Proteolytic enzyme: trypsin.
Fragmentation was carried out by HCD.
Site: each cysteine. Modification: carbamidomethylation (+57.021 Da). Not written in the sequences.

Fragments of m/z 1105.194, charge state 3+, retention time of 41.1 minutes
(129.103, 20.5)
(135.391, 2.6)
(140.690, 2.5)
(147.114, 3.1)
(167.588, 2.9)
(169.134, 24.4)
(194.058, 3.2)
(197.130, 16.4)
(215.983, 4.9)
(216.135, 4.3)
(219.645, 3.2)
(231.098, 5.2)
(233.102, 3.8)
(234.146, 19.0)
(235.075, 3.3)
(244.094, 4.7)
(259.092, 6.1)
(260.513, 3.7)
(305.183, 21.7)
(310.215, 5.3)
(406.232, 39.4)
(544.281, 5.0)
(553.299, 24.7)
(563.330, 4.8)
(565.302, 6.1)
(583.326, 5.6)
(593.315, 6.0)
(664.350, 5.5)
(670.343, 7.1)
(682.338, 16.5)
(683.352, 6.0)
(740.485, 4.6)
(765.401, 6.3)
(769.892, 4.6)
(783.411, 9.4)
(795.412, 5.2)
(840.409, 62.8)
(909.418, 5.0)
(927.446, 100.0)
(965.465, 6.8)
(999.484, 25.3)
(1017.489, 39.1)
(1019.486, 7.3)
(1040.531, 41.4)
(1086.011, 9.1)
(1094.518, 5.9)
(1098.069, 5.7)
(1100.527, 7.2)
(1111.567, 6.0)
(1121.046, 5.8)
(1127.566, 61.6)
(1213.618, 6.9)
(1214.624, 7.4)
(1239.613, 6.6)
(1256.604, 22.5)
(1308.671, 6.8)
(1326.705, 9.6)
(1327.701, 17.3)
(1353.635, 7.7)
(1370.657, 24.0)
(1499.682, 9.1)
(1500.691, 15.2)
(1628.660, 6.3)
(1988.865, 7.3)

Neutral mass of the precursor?
(m/z − 1.00728) × 3 = 3312.560 Da.

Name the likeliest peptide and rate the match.
EDKPLSLSM(ox)PVITEEEENESLSGTEFTASK
Assignment confidence: secure, 99%

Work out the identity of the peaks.
mz,ion
129.10,y1-H2O
147.11,y1
169.13,internal PV-CO
197.13,internal PV
216.14,y2-H2O
231.10,internal TE
234.15,y2
235.08,internal SM(ox)
244.09,internal EN
259.09,internal EE
305.18,y3
310.22,internal PVI
406.23,y4
553.30,y5
565.30,b5-H2O
670.34,b6
682.34,y6
769.89,b14-H2O²⁺
840.41,y8
927.45,y9
999.48,b9-H2O
1017.49,b9
1040.53,y10
1100.53,y20²⁺
1127.57,y11
1213.62,b11
1214.62,b11 M+1
1256.60,y12
1326.71,b12
1353.64,y13-NH3
1370.66,y13
1499.68,y14
1500.69,y14 M+1

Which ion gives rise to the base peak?
That peak, m/z 927.446, is y9: the last 9 residues (SGTEFTASK), charge 1+.